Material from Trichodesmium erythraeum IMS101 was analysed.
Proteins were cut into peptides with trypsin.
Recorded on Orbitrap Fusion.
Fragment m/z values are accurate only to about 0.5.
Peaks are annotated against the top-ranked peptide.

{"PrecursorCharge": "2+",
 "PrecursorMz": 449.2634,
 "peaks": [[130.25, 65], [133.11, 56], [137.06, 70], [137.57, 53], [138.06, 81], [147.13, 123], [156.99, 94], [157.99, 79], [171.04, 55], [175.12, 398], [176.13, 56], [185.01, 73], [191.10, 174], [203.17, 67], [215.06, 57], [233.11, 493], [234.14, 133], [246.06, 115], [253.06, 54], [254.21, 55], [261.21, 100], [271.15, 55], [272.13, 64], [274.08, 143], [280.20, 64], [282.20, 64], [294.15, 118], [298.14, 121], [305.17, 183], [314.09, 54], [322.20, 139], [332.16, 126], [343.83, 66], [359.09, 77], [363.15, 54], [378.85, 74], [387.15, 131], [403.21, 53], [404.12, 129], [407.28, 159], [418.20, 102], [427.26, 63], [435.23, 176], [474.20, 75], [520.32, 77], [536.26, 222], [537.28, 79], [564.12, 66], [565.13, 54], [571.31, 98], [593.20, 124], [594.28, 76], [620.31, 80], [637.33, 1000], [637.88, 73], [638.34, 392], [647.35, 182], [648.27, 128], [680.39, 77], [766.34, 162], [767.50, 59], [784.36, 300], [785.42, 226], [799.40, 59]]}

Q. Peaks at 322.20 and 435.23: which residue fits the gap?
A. With a residue mass of 113.08, leucine or isoleucine (L/I) matches the gap of 113.03.

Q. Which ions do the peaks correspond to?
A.
mz,ion
156.99,y1-H2O
175.12,y1
233.11,a2
261.21,b2
305.17,y2-NH3
322.20,y2
418.20,y3-NH3
435.23,y3
536.26,y4
537.28,y4 iso1
620.31,y5-NH3
637.33,y5
766.34,y6-H2O
767.50,y6-H2O iso1
784.36,y6

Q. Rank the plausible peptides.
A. LFTTLFR (confident)

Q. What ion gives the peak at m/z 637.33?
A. The peak at m/z 637.33 comes from y5, that is, the last 5 residues (TTLFR), charge 1+.

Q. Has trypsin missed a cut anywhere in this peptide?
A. No.

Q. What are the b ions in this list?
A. b2.